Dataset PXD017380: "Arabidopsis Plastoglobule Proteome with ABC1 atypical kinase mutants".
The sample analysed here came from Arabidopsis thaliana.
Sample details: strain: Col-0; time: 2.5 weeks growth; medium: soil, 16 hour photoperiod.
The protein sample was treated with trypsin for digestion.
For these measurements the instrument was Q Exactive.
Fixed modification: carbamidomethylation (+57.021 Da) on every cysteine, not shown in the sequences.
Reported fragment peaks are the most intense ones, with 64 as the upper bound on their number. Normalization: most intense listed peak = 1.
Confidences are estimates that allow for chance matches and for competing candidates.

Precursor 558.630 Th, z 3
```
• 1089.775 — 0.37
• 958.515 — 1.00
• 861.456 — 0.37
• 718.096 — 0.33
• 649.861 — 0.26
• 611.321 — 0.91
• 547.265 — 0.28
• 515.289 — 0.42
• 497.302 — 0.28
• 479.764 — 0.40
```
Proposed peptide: M[+15.9949]VEGLVAPIHPETHK
Probability: 90%
Modified residues: oxidation on M1 | Formula: C74H120N20O22S | Backbone bonds with an ion: 4 of 14 | Measured neutral mass: 1672.868 Da
Peaks accounted for:
```
• 1089.775 — 0.37 "n/a"
• 958.515 — 1.00 "y(8)"
• 861.456 — 0.37 "y(7)"
• 718.096 — 0.33 "n/a"
• 649.861 — 0.26 "y(12) 2+"
• 611.321 — 0.91 "y(5)"
• 547.265 — 0.28 "n/a"
• 515.289 — 0.42 "n/a"
• 497.302 — 0.28 "n/a"
• 479.764 — 0.40 "y(8) 2+"
```